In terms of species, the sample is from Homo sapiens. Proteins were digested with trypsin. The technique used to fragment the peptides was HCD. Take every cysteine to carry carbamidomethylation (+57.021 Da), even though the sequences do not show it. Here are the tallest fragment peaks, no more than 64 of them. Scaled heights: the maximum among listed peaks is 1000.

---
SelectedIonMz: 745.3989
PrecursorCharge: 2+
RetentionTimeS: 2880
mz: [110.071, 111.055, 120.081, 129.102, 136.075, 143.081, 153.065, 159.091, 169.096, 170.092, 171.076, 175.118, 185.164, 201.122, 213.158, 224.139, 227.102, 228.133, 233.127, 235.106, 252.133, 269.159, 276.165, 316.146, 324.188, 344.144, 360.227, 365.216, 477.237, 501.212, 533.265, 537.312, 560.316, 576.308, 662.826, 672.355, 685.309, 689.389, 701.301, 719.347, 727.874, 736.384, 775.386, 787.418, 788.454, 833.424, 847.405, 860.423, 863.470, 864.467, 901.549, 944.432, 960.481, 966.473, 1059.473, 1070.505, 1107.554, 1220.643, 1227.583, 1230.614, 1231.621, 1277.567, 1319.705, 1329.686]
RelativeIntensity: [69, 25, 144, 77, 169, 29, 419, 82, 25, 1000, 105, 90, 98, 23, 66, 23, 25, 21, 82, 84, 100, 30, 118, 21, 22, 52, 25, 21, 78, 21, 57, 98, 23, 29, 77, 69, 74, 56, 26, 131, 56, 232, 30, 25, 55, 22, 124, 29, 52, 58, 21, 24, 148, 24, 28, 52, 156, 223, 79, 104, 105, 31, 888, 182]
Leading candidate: (+42.01)-QVLFLQWQETR
Estimated probability: 90%
Modifications: acetylation on the N-terminus
Chemical formula: C69H104N18O19
Calculated mass: 1488.7725 Da
Share of listed intensity explained: 43%
Species: Homo sapiens
Precursor neutral mass: 1488.783 Da
Ions assigned:
y10	1319.71
precursor-H2O++	736.38
y9	1220.64
y8	1107.55
y7	960.48
imm F	120.08
y5	719.35
y6	847.41
y2	276.17
b1	171.08
b2-H2O	252.13
internal VL-CO	185.16
y1	175.12
imm W	159.09
internal VL	213.16
y4	533.27
a1	143.08
internal VLF	360.23
b3-H2O	365.22